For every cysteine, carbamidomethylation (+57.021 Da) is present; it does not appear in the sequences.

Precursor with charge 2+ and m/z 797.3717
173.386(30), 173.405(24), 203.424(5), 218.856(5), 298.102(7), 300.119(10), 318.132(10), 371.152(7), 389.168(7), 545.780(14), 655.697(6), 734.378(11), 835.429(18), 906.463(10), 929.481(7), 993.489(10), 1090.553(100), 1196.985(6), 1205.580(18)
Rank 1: STEADPSATTSNISGR
Reliability: fairly confident
Modifications: none
Calculated monoisotopic mass: 1592.7278 Da
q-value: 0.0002
Species: Ferrimicrobium acidiphilum
Stretches of unproven order: S1-E3, P6-S7, T10-R16
Fragment annotation: {"y7": 734.38, "y8": 835.43, "y9": 906.46, "y11": 1090.55, "y11++": 545.78, "y12": 1205.58, "b3": 318.13, "b4": 389.17, "b3-H2O": 300.12}

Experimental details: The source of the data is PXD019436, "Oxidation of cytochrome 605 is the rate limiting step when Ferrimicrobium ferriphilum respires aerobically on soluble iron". The biological source of the sample is Ferrimicrobium acidiphilum DSM 19497. The protease used was trypsin. Data were collected with HCD fragmentation on Orbitrap Fusion.